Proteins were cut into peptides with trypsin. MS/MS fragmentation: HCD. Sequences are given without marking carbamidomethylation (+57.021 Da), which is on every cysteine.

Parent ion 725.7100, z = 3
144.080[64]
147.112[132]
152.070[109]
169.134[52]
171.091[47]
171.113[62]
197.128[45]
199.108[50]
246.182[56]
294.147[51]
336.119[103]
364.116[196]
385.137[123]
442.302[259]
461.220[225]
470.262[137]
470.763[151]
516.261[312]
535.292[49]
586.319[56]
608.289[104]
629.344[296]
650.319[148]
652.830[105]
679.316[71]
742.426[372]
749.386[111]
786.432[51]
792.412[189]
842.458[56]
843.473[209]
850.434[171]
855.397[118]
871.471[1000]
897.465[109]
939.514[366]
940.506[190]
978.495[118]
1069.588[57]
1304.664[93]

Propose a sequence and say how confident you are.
{"RMLDILEPTQQTVDQLM(+15.99)K": "99%"}

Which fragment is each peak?
  871.471 b7
  742.426 b6
  516.261 b4
  629.344 b5
  850.434 y7
  650.319 y5
  147.112 y1
  978.495 y8
  749.386 y6
  652.830 y11²⁺
  1304.664 y11
  171.113 internal-PT-CO
  586.319 y5-CH4SO
  786.432 y7-CH4SO
  294.147 y2
  199.108 internal-PT
  535.292 y4
Probably mixed in: LFQNGVIAFPCGK/2 at m/z 725.88, with y4 461.220, y5 608.289, y7 792.412, b8 843.473